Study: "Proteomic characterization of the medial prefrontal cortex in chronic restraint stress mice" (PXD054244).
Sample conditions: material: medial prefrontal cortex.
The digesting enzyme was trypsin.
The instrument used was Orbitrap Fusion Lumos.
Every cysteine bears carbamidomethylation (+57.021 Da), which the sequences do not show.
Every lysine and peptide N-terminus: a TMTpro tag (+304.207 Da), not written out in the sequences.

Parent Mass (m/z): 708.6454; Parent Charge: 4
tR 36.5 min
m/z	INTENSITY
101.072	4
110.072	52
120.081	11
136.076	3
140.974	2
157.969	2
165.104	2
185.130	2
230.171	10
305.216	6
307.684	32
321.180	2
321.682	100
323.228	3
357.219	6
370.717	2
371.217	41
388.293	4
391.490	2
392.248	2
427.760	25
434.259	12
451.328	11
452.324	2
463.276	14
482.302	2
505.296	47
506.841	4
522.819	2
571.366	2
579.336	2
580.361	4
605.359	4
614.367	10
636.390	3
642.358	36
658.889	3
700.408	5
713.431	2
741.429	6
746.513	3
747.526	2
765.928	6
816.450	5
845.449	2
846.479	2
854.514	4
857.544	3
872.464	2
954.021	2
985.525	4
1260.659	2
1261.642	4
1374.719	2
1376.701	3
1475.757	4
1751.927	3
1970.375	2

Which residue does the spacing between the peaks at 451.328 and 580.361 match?
The gap amounts to 129.033; the matching residue is glutamate (E) at residue mass 129.043.

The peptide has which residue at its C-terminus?
The residue is lysine (K).

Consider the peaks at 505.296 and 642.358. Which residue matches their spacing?
Here the gap is 137.062, a match for histidine (H) with its residue mass of 137.059.

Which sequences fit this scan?
EAHVLAFQTMEEEKEK, probability 0.99

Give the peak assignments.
{"101.072": "imm Q", "110.072": "imm H", "120.081": "imm F", "185.130": "int LA", "305.216": "whole tag", "321.682": "b3(2+)", "371.217": "b4(2+)", "427.760": "b5(2+)", "434.259": "b1", "451.328": "y1", "463.276": "b6(2+)", "505.296": "b2", "506.841": "y3(2+)", "571.366": "y4(2+)", "580.361": "y2", "614.367": "a3", "642.358": "b3", "700.408": "y6(2+)", "713.431": "a4", "741.429": "b4", "765.928": "y7(2+)", "816.450": "y8(2+)", "854.514": "b5", "954.021": "y10(2+)"}

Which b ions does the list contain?
b1, b2, b3, b4, b5 and b6.

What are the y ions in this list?
y1, y2, y3, y4, y6, y7, y8 and y10.

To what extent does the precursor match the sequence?
Error +5.9 ppm vs. calculated m/z 708.6412.

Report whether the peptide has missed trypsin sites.
The chain stayed uncut after K14, which makes 1.